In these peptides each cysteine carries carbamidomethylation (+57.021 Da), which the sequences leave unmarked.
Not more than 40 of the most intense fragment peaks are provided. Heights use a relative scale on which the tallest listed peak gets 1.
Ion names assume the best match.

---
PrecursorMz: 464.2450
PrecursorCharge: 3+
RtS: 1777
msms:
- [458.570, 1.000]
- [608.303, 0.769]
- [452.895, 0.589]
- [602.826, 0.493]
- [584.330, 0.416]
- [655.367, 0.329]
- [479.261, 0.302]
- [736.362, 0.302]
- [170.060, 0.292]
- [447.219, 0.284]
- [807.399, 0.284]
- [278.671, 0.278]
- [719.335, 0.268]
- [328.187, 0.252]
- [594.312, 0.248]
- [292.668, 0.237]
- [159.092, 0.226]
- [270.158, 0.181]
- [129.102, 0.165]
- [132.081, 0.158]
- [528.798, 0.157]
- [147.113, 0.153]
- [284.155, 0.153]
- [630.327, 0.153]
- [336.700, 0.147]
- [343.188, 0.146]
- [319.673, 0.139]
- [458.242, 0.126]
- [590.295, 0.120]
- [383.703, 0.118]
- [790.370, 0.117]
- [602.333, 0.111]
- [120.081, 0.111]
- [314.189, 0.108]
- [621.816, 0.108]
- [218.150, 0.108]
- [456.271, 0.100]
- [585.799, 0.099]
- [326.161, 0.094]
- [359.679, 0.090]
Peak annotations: immonium F (120.081); y1-H2O (129.102); y1 (147.113); immonium W (159.092); y2 (218.150); b4-NH3++ (284.155); b4++ (292.668); b5-NH3++ (319.673); b2-NH3 (326.161); b5++ (328.187); b2 (343.188); y6-H2O++ (359.679); b6-NH3++ (383.703); b3 (456.271); precursor-H2O+++ (458.242); precursor-NH3+++ (458.570); y4 (479.261); b4 (584.330); y5-H2O (590.295); y10-NH3++ (594.312); y10++ (602.826); y5 (608.303); b5 (655.367); y6-NH3 (719.335); y6 (736.362); y7-NH3 (790.370); y7 (807.399)
ID: WRIQAQENFAK
Est. probability: 99%
Close rivals: none found
PTMs: none; Molecular formula: C63H95N19O17; Calculated mass: 1389.7153 Da; Mass error: -1.6 ppm; Bonds covered: 9 of 10; Neutral mass: 1389.713 Da

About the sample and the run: Fragmentation | HCD. Source: synthetic peptides.